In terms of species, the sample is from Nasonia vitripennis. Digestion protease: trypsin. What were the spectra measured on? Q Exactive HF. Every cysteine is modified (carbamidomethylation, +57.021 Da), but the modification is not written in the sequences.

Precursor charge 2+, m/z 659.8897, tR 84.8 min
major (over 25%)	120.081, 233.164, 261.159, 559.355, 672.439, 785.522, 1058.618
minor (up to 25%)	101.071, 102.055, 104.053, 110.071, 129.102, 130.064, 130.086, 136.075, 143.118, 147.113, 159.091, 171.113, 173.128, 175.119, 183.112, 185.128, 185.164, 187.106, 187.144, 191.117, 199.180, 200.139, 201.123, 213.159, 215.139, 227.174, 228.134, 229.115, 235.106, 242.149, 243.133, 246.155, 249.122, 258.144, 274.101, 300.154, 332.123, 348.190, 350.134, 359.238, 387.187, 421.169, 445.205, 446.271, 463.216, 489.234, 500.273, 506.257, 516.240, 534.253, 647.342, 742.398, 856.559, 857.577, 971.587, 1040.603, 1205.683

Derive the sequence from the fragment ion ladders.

Precursor: m/z 659.8897; charge: 2+; neutral mass: 1317.765 Da.

Start at 19.018 (water plus a proton) and follow the y series from the C-terminus:
y1 175.119: +156.101 = R
y2 246.155: +71.036 = A
y3 359.238: +113.083 = L/I
y4 446.271: +87.033 = S
y5 559.355: +113.084 = L/I
y6 672.439: +113.084 = L/I
y7 785.522: +113.083 = L/I
y8 856.559: +71.037 = A
y9 971.587: +115.028 = D
y10 1058.618: +87.031 = S
y11 1205.683: +147.065 = F
What is left from the last y ion to MH+: 113.09 = L/I

b series, N-terminal end first, starting from the mass of a proton (1.007):
b2 261.159: +260.152 = tentatively F + L/I, order unknown
b3 348.190: +87.031 = S
b4 463.216: +115.026 = D
b5 534.253: +71.037 = A
b6 647.342: +113.089 = L/I

Result: IFSDAILLSLAR, 1317.766 Da (calculated). Telling L from I takes more than these masses.

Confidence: secure, 99%
Ion assignments: immonium F = 120.081 | internal-LS-CO = 173.128 | y1 = 175.119 | internal-LS-H2O = 183.112 | internal-AI = 185.128 | internal-IL-CO = 199.180 | internal-LS = 201.123 | internal-IL = 227.174 | a2 = 233.164 | internal-FS = 235.106 | y2 = 246.155 | b2 = 261.159 | internal-SDA = 274.101 | internal-DAI = 300.154 | internal-FSD-H2O = 332.123 | b3 = 348.190 | internal-FSD = 350.134 | y3 = 359.238 | internal-SDAI = 387.187 | internal-FSDA = 421.169 | b4-H2O = 445.205 | y4 = 446.271 | b4 = 463.216 | a5 = 506.257 | b5-H2O = 516.240 | b5 = 534.253 | y5 = 559.355 | b6 = 647.342 | y6 = 672.439 | y7 = 785.522 | y8 = 856.559 | y9 = 971.587 | y10-H2O = 1040.603 | y10 = 1058.618 | y11 = 1205.683